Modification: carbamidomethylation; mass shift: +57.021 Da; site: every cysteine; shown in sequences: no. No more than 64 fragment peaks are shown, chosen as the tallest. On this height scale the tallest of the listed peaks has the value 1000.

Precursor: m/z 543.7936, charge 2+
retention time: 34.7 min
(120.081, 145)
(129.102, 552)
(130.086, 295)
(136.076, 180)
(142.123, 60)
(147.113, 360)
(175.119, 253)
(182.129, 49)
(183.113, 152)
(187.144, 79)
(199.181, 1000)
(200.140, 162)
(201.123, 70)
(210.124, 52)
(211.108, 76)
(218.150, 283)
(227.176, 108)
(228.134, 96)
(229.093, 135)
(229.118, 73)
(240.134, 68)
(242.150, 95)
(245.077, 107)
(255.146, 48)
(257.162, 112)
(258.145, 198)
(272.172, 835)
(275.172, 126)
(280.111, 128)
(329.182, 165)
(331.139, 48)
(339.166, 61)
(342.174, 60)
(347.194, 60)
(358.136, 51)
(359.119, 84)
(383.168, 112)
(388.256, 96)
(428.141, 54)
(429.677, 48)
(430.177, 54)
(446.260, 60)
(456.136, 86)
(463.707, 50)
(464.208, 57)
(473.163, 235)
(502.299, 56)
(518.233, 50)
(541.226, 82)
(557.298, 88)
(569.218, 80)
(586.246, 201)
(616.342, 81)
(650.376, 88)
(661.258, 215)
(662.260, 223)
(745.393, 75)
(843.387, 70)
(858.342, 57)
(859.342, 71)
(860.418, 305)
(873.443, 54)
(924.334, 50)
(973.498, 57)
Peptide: LIDENNLQK
Match confidence: 99%
Also possible: n/a
Modifications: none
Formula: C46H79N13O17
Theoretical neutral mass: 1085.5717 Da
Precursor error: +0.9 ppm
Source protein: Lipoprotein, putative (TDE_2540, Q73JX3)
Organism: Treponema denticola
Precursor neutral mass: 1085.573 Da
Labelled peaks: y1 147.113; y2 275.172; y3 388.256; y4 502.299; y5 616.342; y7 860.418; y8 973.498; b2 227.176; y1-H2O 129.102; y1-NH3 130.086; y2-H2O 257.162; y2-NH3 258.145; y7-NH3 843.387; a2 199.181; internal ENN 358.136; internal DEN 359.119; internal DENN 473.163

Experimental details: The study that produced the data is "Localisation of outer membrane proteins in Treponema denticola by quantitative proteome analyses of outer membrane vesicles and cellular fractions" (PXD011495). Source organism: Treponema denticola ATCC 35405. Sample details: strain: ATCC 35405. Digestion: trypsin. Acquisition: HCD on Q Exactive.